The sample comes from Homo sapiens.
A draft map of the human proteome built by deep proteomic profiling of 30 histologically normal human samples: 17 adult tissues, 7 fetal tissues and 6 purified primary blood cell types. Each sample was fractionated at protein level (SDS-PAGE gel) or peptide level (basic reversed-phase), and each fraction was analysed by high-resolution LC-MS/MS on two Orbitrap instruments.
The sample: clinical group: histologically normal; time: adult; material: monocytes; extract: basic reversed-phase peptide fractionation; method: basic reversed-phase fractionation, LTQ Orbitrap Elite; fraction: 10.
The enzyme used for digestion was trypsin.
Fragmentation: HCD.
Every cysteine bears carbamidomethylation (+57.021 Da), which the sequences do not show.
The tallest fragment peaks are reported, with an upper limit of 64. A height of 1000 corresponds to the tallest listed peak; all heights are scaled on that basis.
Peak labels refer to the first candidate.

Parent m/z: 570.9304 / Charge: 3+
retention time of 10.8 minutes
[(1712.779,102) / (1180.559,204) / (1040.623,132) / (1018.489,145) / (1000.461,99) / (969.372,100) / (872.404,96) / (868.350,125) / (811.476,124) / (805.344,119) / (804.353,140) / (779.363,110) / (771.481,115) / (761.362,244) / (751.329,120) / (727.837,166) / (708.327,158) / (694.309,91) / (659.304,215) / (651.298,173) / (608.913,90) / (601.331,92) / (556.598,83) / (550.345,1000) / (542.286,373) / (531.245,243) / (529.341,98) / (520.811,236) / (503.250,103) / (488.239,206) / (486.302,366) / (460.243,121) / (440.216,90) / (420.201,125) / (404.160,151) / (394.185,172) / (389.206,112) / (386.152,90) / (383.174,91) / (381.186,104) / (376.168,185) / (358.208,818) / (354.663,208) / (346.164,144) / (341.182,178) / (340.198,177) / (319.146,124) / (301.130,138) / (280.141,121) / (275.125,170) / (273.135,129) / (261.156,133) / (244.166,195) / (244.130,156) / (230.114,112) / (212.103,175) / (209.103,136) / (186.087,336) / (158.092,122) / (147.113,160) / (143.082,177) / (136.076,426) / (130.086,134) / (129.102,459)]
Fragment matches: y1 (147.113); y2 (261.156); y3 (358.208); y4 (486.302); y5 (601.331); y6 (761.362); y6++ (381.186); y10 (1180.559); y11++ (659.304); y12++ (727.837); b2 (186.087); b4 (394.185); b5 (531.245); b6 (694.309); b7 (751.329); b7++ (376.168); y1-H2O (129.102); y1-NH3 (130.086); y2-NH3 (244.130); y3-H2O (340.198); y3-NH3 (341.182); y7-NH3 (872.404); y9-NH3 (1000.461); b8-H2O (804.353); a2 (158.092); a5 (503.250); internal AA (143.082); internal AH (209.103); internal PN (212.103); internal HY-CO (273.135); internal HH (275.125); internal AAH (280.141); internal HY (301.130); internal AHH (346.164); internal CDK (404.160); imm(Y) (136.076)
Proposed sequence: [+43.0058]-AAAHHYGAQCDKPNK
Est. probability: 99%
Alternative assignments: none found
Modified residues: carbamylation on the N-terminus | Chemical formula: C71H107N25O23S | Precursor mass error: +0.1 ppm | Matched intensity: 60% | Cleavages seen: 12 of 14 | Taxon: Homo sapiens | Precursor neutral mass: 1709.769 Da